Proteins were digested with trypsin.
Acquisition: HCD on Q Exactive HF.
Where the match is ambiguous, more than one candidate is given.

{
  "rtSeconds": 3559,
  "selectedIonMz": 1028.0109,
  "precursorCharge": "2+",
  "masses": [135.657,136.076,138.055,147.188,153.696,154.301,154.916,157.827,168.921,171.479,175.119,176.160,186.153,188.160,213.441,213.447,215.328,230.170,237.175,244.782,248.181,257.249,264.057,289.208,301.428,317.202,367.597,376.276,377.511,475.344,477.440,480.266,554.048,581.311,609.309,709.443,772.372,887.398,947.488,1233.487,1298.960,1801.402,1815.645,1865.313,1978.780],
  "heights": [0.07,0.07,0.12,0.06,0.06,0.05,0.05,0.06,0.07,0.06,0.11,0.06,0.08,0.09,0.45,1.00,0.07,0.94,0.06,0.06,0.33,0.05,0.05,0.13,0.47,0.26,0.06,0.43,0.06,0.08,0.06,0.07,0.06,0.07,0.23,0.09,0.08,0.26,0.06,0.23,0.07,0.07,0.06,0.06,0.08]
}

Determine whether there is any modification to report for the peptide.
Yes, it has a TMT 6/10/11-plex tag on the N-terminus, carbamidomethylation on C7 and a TMT 6/10/11-plex tag on K13.

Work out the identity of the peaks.
| m/z | ion |
|---|---|
| 376.28 | y1 |
| 475.34 | y2 |
| 709.44 | y4 |
| 317.20 | b1 |
| 480.27 | b2 |
| 609.31 | b3 |
| 772.37 | b4 |
| 887.40 | b5 |
| 1233.49 | b8 |
| 289.21 | a1 |
| 581.31 | a3 |
| 136.08 | immonium Y |
| 230.17 | intact tag |

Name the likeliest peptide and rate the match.
[TMT6plex]-SYEYDEC[Carbamidomethyl]GLAYVK[TMT6plex] (confidence 0.99)